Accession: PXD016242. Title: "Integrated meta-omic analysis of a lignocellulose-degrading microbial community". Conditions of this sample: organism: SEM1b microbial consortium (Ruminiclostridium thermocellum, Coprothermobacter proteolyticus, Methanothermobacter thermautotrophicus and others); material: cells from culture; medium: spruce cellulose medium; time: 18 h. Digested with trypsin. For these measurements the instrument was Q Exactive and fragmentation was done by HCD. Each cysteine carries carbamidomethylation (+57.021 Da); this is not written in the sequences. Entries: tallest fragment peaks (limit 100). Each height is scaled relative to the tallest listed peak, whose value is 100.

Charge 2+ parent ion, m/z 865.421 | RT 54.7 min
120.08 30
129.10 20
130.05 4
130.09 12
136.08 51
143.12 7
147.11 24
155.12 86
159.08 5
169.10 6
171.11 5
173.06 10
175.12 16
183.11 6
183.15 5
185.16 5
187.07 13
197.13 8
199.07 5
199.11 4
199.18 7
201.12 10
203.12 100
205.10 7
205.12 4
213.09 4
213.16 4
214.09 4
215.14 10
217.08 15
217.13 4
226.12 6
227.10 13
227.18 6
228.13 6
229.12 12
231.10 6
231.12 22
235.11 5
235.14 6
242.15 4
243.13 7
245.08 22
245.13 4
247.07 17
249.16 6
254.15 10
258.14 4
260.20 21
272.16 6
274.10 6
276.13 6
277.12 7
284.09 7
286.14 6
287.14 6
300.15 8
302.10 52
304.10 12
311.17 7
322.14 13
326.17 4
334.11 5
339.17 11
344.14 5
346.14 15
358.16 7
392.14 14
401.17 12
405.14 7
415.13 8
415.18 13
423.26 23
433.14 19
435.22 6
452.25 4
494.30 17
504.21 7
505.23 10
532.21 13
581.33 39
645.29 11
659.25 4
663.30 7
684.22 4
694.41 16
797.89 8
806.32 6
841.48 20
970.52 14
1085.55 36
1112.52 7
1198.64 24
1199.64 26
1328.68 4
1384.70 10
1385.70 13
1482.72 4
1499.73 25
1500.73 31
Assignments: 147.11: y1 +K, 260.20: y2 +L, 423.26: y3 +Y, 494.30: y4 +A, 581.33: y5 +S, 694.41: y6 +I, 841.48: y7 +F, 970.52: y8 +E, 1085.55: y9 +D, 1198.64: y10 +I, 1384.70: y12 +GE, 1499.73: y13 +D, 231.12: b2 +VM, 346.14: b3 +D, 532.21: b5 +GE, 645.29: b6 +I, 129.10: y1-H2O, 130.09: y1-NH3, 203.12: a2, 504.21: a5, 254.15: internal ISA-H2O, 272.16: internal ISA, 284.09: internal DGE-H2O, 300.15: internal GEI, 302.10: internal DGE, 304.10: internal MDG, 322.14: internal SAY, 358.16: internal EID, 392.14: internal DEF, 415.18: internal DGEI, 433.14: internal MDGE, 435.22: internal ISAY, 505.23: internal IDEF, 120.08: Imm-F, 136.08: Imm-Y, 1199.64: y10 isotope, 1385.70: y12 isotope, 1500.73: y13 isotope
Hits:
  VMDGEIDEFISAYLK - 99%
Chemical formula: C78H120N16O26S | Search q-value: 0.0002 | Taxon: Thermoclostridium stercorarium | Neutral mass: 1728.827 Da